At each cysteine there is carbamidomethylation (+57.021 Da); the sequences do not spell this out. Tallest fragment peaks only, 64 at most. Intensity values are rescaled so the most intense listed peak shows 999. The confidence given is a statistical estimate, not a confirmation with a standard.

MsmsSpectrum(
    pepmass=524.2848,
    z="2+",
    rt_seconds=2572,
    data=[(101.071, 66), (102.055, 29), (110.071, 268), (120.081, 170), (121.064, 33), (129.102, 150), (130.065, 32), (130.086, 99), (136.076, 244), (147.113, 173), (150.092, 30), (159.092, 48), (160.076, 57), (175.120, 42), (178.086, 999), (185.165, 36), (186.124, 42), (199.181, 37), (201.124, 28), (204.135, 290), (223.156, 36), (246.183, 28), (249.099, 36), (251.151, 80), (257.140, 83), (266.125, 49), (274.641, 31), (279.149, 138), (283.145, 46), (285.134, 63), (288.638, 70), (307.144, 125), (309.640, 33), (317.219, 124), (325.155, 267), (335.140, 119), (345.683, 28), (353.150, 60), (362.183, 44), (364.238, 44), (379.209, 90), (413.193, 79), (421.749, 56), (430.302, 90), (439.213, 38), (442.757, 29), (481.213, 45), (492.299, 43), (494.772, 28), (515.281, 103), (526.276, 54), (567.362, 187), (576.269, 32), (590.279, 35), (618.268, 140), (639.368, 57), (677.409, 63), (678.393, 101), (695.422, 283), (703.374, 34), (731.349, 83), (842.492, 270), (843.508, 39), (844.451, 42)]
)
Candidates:
- (ac)-YFQHLLGK | 0.99
Mods: acetylation on the N-terminus | Chemical formula: C51H74N12O12 | Monoisotopic mass: 1046.5549 Da | Error: +0.1 ppm | Backbone bonds with an ion: 7 of 7
Assignments:
immonium Q 101.071
immonium H 110.071
immonium F 120.081
y1-18 129.102
y1-17 130.086
immonium Y 136.076
y1 147.113
a1 178.086
y2-18 186.124
y2 204.135
internal HL-28 223.156
internal HL 251.151
internal QH 266.125
b4^2 309.640
y3 317.219
a2 325.155
b2-18 335.140
b2 353.150
internal HLL 364.238
internal QHL 379.209
internal FQH 413.193
y7^2 421.749
y4 430.302
b3 481.213
p-18^2 515.281
internal FQHL 526.276
y5 567.362
b4 618.268
y6-17 678.393
y6 695.422
b5 731.349
y7 842.492

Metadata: Biological source: Homo sapiens. Proteins were cut into peptides with trypsin. Ions fragmented via HCD.